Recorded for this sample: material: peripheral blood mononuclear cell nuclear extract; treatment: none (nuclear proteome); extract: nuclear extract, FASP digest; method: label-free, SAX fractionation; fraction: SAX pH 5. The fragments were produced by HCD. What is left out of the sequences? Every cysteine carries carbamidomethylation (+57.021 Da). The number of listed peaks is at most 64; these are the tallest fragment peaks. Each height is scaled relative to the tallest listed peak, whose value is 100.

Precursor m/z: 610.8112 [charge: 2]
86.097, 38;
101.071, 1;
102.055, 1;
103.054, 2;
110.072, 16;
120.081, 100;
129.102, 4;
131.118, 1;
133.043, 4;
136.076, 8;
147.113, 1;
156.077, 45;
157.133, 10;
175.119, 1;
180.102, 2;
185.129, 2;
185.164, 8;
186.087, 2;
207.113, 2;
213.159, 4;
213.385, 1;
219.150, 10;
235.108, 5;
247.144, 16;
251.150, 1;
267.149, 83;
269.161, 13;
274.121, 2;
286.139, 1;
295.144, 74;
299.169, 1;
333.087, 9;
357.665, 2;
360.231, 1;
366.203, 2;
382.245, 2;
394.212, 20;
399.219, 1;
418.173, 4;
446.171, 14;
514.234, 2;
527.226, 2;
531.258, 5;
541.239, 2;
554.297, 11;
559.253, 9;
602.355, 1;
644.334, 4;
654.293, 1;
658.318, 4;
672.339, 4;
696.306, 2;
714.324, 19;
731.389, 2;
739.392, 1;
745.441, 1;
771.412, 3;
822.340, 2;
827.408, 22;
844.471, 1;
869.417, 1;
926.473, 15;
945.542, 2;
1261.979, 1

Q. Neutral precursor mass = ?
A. That works out to 1219.608 Da: (m/z − 1.00728) × 2.

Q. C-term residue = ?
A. Histidine, H.

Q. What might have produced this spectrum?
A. {"FFVLCGDLIH": "99%"}

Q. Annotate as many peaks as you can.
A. L/I immonium = 86.097 | H immonium = 110.072 | F immonium = 120.081 | C(cam) immonium = 133.043 | y1 = 156.077 | int(VL-CO) = 185.164 | int(VL) = 213.159 | int(FV-CO) = 219.150 | int(FV) = 247.144 | y2-H2O = 251.150 | a2 = 267.149 | y2 = 269.161 | int(LC) = 274.121 | int(GDL) = 286.139 | b2 = 295.144 | int(CGD) = 333.087 | y6^2 = 357.665 | int(FVL) = 360.231 | y3 = 382.245 | b3 = 394.212 | int(LCGD) = 446.171 | y5 = 554.297 | y6 = 714.324 | y7 = 827.408 | y8 = 926.473

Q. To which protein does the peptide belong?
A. Serine/threonine-protein phosphatase CPPED1 (CPPED1, Q9BRF8), residues 84 to 93.